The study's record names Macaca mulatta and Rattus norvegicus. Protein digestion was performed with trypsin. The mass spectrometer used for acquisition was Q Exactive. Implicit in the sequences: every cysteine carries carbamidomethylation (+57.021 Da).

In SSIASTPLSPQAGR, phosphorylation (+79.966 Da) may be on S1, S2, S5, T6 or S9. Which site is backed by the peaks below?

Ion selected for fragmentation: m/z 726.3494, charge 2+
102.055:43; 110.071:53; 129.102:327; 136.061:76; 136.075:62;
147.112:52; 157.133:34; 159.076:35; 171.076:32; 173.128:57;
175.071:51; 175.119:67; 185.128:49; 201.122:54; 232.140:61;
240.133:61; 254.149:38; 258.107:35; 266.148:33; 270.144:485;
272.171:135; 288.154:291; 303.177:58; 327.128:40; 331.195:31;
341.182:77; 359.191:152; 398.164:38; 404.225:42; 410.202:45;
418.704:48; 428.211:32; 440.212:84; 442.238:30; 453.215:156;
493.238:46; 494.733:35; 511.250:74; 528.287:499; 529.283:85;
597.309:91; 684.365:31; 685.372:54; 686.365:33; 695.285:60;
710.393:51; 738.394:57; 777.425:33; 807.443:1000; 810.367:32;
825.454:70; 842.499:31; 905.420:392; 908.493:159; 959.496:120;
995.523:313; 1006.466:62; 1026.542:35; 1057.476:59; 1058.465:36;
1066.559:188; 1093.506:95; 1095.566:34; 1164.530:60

Result: site S9, SSIASTPLS[Phospho]PQAGR. For y8^2+ at 453.215, y6 at 695.285 and y8 at 905.420, S9 gives a match and placement on T6 gives none. Evidence: y8^2+ at 453.215, y8 at 905.420 and y9 at 1006.466. Fits S9. Does not fit S5. The observation of b3 at 288.154, y8^2+ at 453.215 and y8 at 905.420 is consistent with S9 and inconsistent with S2.

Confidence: 0.99
Peak annotations:
157.13 int. IA-28
159.08 int. AS
173.13 int. SI-28
175.07 b2
175.12 y1
185.13 int. IA
201.12 int. SI
232.14 y2
270.14 b3-18
288.15 b3
303.18 y3
331.20 a4
341.18 b4-18
359.19 b4
404.23 y8-98^2+
428.21 b5-18
453.22 y8^2+
494.73 y9-18^2+
528.29 y5
597.31 y6-98
695.29 y6
710.39 y7-98
807.44 y8-98
905.42 y8
908.49 y9-98
995.52 y10-98
1006.47 y9
1066.56 y11-98
1093.51 y10
1164.53 y11